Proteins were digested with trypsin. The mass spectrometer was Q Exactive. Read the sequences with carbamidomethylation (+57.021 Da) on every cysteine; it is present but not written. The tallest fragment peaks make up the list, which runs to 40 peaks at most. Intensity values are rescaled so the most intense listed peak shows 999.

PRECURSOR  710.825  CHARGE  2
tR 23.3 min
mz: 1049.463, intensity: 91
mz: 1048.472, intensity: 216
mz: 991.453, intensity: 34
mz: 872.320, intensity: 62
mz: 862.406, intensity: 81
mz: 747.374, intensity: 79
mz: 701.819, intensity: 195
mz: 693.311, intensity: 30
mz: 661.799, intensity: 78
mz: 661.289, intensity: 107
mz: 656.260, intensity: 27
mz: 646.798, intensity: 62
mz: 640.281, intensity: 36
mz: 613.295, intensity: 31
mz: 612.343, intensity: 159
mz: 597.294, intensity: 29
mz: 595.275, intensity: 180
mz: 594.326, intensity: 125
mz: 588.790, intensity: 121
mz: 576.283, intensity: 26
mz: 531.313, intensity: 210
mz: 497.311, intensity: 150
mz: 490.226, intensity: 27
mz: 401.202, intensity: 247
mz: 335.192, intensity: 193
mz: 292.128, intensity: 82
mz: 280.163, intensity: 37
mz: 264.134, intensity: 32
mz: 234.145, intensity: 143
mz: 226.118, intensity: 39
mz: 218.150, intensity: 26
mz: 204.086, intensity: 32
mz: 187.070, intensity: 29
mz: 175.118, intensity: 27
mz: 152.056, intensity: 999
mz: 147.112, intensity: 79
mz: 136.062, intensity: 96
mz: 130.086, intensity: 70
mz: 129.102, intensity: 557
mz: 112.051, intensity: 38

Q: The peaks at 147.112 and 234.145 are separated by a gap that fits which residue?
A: Difference 87.033, in line with serine (S) (residue mass 87.032).

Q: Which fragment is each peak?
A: 129.102 -> y1-H2O; 130.086 -> y1-NH3; 147.112 -> y1; 234.145 -> y2; 335.192 -> y3; 531.313 -> y5; 588.790 -> y11^2; 656.260 -> b6-H2O; 701.819 -> prec-H2O^2; 862.406 -> y8; 872.320 -> b8-H2O; 991.453 -> y9; 1048.472 -> y10

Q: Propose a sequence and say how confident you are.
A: {"EDKGEDSEPVTSK": "99%"}

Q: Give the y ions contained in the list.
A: y1, y2, y3, y5, y8, y9, y10 and y11.

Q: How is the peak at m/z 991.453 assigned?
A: Ion: y9. m/z: 991.453. Corresponds to the last 9 residues (EDSEPVTSK), charge 1+.

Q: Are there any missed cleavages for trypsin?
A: Missed after K3; count 1.

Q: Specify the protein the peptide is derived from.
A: Protein enabled homolog (ENAH, A0A5F8A383, Macaca mulatta), residues 706 to 718.